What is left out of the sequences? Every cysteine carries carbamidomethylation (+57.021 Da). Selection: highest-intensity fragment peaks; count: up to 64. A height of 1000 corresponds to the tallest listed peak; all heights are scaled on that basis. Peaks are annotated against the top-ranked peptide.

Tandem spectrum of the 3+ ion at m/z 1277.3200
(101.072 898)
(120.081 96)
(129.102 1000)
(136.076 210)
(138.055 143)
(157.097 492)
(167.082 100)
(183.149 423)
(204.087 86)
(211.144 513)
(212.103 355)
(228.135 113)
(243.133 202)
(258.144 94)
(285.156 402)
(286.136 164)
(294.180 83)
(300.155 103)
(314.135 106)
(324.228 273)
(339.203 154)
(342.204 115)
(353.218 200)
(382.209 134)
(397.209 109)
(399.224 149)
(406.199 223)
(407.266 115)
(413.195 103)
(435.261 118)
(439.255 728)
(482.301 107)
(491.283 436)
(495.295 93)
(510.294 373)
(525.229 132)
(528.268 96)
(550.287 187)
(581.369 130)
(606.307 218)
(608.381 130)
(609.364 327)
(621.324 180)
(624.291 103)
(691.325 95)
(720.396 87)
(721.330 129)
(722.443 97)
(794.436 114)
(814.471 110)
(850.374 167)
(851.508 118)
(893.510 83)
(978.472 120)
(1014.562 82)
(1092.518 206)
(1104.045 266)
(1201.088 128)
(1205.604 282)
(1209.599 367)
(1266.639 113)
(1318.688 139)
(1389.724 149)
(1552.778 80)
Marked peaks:
| m/z | ion |
|---|---|
| 491.283 | y4 |
| 606.307 | y5 +D |
| 721.330 | y6 +D |
| 850.374 | y7 +E |
| 978.472 | y8 +K |
| 1092.518 | y9 +N |
| 1205.604 | y10 +L |
| 1318.688 | y11 +I |
| 1389.724 | y12 +A |
| 1552.778 | y13 +Y |
| 1104.045 | y19²⁺ |
| 1209.599 | y21²⁺ +PN |
| 157.097 | b2 +GV |
| 285.156 | b3 +Q |
| 382.209 | b4 +P |
| 495.295 | b5 +L |
| 608.381 | b6 +L |
| 794.436 | b8 +DA |
| 893.510 | b9 +V |
| 258.144 | y2-H2O |
| 1201.088 | y21-NH3²⁺ |
| 129.102 | a2 |
| 183.149 | int(PL-CO) |
| 211.144 | int(PL) |
| 212.103 | int(PN) |
| 228.135 | int(VQ) |
| 243.133 | int(LE) |
| 300.155 | int(LDA) |
| 314.135 | int(PSE) |
| 324.228 | int(PLL) |
| 339.203 | int(QPL) |
| 342.204 | int(LLD) |
| 399.224 | int(LDAV) |
| 406.199 | int(LEY) |
| 439.255 | int(PLLD) |
| 510.294 | int(PLLDA) |
| 525.229 | int(PNPSE) |
| 609.364 | int(PLLDAV) |
| 101.072 | Imm-Q |
| 136.076 | Imm-Y |
Candidate: GVQPLLDAVLEYLPNPSEVQNYAILNKEDDSKEK as its M+1 isotope, 85%
Modifications: none; Formula: C170H270N42O58; Calculated mass: 3827.9469 Da; Matched intensity: 79%; Source protein: Elongation factor G, mitochondrial (GFM1, Q96RP9); Organism: Homo sapiens; Measured neutral mass: 3828.938 Da (M+1 peak)

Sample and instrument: The biological source of the sample is Homo sapiens. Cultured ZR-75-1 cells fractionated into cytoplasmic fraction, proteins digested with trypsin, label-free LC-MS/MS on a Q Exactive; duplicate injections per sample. Sample details: strain: ZR-75-1; material: cultured breast cancer cells; health: breast carcinoma cell line; method: label-free LC-MS/MS, Q Exactive. Proteolysis: trypsin. The technique used to fragment the peptides was HCD.